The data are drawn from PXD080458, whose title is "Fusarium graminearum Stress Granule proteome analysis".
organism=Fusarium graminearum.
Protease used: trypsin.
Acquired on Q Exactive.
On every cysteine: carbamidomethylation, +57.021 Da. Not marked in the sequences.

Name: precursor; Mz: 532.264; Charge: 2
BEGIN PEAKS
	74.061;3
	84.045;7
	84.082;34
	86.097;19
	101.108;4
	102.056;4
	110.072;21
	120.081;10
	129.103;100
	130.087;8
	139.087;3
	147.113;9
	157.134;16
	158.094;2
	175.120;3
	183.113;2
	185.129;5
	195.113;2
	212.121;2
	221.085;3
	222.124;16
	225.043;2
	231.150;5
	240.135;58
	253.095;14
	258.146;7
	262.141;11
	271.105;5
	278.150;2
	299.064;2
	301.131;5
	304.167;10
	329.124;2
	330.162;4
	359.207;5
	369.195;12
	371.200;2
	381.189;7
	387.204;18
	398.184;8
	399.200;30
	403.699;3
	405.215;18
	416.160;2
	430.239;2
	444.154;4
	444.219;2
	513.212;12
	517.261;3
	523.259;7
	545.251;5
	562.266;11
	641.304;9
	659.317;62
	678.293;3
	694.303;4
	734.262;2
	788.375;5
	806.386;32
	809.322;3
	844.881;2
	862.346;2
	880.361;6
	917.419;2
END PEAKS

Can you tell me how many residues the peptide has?
8 amino acid residues.

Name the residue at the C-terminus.
K (lysine).

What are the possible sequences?
EKFPYHDK
Chance of being right: 99%

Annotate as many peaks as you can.
| m/z | ion |
|---|---|
| 84.045 | imm(E-H2O) |
| 84.082 | imm(K-NH3) |
| 101.108 | imm(K) |
| 102.056 | a1 |
| 110.072 | imm(H) |
| 120.081 | imm(F) |
| 129.103 | y1-H2O |
| 130.087 | y1-NH3 |
| 147.113 | y1 |
| 240.135 | b2-H2O |
| 253.095 | int HD |
| 258.146 | b2 |
| 262.141 | y2 |
| 301.131 | int YH |
| 330.162 | y5^2 |
| 381.189 | y3-H2O |
| 387.204 | b3-H2O |
| 398.184 | int PYH |
| 399.200 | y3 |
| 403.699 | y6^2 |
| 405.215 | b3 |
| 416.160 | int YHD |
| 513.212 | int PYHD |
| 523.259 | precursor-H2O^2 |
| 545.251 | int FPYH |
| 562.266 | y4 |
| 641.304 | y5-H2O |
| 659.317 | y5 |
| 788.375 | y6-H2O |
| 806.386 | y6 |
| 917.419 | b7 |

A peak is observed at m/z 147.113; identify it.
What appears at m/z 147.113 is y1, namely the last residue (K), charge 1+.

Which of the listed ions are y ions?
y1, y2, y3, y4, y5 and y6.

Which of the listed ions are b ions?
b2, b3 and b7.